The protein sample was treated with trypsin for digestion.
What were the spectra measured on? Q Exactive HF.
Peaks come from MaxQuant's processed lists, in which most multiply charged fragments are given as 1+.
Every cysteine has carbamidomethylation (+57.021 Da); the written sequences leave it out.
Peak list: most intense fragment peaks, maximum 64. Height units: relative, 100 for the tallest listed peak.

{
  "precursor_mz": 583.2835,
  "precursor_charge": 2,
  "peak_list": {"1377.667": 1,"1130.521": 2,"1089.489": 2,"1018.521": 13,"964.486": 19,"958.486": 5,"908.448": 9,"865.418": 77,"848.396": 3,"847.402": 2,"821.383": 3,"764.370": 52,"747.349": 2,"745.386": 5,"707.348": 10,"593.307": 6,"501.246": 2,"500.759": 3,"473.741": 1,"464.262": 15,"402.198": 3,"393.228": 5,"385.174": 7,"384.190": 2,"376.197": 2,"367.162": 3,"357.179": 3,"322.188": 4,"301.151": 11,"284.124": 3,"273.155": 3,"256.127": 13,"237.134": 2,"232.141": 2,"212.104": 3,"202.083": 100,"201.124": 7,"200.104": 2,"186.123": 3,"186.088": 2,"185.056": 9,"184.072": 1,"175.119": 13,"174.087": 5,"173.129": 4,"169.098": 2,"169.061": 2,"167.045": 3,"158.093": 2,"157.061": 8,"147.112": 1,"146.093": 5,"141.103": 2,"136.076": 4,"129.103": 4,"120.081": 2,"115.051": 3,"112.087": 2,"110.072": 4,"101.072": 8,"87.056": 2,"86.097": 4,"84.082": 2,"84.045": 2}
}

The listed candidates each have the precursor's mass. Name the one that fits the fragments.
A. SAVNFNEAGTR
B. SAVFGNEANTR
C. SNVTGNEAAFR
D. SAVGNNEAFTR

C. b and y ions matched in the spectrum: 1 for A, 1 for B, 12 for C and 1 for D.

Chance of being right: 99%
Ion assignments: 84.045: E-H2O immonium, 87.056: N immonium, 112.087: R-NH3 immonium, 120.081: F immonium, 158.093: y1-NH3+, 173.129: internal VT-CO, 174.087: a2+, 175.119: y1+, 184.072: b2-H2O+, 185.056: b2-NH3+, 201.124: internal VT, 202.083: b2+, 273.155: a3+, 284.124: b3-NH3+, 301.151: b3+, 322.188: y2+, 376.197: y3-NH3+, 384.190: b4-H2O+, 385.174: b4-NH3+, 393.228: y3+, 402.198: b4+, 464.262: y4+, 473.741: y9-H2O++, 593.307: y5+, 707.348: y6+, 747.349: y7-NH3+, 764.370: y7+, 847.402: y8-H2O+, 848.396: y8-NH3+, 865.418: y8+, 964.486: y9+